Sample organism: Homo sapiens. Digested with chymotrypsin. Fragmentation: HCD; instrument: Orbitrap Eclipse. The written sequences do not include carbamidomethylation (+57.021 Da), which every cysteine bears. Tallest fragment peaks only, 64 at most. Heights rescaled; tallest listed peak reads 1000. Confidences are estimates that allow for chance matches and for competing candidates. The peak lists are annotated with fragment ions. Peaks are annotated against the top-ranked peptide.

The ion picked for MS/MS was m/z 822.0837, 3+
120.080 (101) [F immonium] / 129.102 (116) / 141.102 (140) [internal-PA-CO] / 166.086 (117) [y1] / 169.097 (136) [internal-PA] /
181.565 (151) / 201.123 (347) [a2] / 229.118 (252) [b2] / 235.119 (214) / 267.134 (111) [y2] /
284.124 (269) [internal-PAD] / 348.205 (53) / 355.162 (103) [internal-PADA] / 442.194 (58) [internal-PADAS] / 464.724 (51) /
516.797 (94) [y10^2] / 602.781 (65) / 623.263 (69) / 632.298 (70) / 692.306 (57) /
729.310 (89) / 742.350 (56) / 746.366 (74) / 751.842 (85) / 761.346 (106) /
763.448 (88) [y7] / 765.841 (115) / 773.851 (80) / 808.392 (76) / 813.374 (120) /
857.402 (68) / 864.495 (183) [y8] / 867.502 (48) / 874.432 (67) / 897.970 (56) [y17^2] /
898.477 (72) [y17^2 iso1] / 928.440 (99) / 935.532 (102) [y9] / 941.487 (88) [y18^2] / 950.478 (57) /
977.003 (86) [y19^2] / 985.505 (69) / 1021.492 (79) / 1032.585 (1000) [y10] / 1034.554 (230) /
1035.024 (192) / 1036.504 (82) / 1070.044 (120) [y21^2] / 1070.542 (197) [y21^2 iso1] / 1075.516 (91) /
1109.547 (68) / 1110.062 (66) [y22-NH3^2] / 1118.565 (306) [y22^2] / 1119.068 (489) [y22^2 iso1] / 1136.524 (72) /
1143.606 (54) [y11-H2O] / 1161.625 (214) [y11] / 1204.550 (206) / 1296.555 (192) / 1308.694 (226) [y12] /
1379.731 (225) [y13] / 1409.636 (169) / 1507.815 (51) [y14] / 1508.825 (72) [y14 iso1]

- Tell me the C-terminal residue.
  F, that is, phenylalanine.

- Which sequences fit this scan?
  1. VEPADASGTEKAFEPATGRVIATF [99%]

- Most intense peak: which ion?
  You are looking at y10 at m/z 1032.585, which corresponds to the last 10 residues (PATGRVIATF), charge 1+.